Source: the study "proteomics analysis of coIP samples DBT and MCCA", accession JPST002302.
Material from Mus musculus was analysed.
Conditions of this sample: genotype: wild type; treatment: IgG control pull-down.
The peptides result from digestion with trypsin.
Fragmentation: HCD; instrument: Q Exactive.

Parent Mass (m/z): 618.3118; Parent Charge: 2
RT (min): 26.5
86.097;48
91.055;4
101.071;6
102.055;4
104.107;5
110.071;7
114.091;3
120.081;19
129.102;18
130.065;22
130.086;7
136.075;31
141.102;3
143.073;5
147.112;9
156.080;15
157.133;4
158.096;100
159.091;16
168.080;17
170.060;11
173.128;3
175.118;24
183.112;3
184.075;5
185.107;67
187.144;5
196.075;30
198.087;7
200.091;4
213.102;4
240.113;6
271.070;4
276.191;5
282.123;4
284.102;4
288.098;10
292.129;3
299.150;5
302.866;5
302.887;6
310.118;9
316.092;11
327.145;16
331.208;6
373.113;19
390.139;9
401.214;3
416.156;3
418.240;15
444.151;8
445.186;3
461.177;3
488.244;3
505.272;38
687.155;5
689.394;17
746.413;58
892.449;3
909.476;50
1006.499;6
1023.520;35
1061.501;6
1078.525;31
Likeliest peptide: (+26.02)-WNYGALSSGVR
Conf.: likely
Measured neutral mass: 1234.609 Da
Peak identities:
- a1, 185.107
- y8, 746.413
- y9, 909.476
- imm. L/I, 86.097
- y5, 505.272
- y10, 1023.520
- imm. Y, 136.075
- y1, 175.118
- y7, 689.394
- b2, 327.145
- imm. W, 159.091
- y4, 418.240
- b2-NH3, 310.118
- b10, 1061.501
- y3, 331.208
- y10-NH3, 1006.499
- a2, 299.150
- b1, 213.102
- internal-YGA, 292.129
- y4-NH3, 401.214
- y5-NH3, 488.244
- y9-NH3, 892.449